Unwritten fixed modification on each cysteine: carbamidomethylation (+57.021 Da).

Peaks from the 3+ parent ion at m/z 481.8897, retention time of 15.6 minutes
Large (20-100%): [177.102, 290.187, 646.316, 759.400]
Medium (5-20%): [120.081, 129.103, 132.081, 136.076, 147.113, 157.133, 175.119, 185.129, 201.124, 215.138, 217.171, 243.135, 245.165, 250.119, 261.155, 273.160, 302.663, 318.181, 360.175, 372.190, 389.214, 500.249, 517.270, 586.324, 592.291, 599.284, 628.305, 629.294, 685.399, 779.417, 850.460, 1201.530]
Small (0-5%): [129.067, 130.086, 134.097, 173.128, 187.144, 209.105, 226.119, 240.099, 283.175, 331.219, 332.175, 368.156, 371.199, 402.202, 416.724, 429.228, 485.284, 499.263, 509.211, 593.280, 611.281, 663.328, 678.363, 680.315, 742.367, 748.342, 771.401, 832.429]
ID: IETSYMDGTN[Deamidated]RR (uncertain)
Observed mass: 1442.647 Da
Matched peaks:
ion	m/z
Imm-Y	136.076
y1+	175.119
a2+	215.138
b2+	243.135
y5++	302.663
y2+	331.219
y6++	360.175
y10+	1201.530

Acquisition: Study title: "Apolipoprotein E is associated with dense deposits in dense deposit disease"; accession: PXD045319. Origin (species): Homo sapiens. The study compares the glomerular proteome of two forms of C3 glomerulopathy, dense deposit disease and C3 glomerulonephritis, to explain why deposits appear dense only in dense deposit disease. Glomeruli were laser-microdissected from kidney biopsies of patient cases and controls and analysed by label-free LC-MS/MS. Sample details: material: laser-microdissected glomeruli (FFPE kidney biopsy). Proteins were digested with trypsin.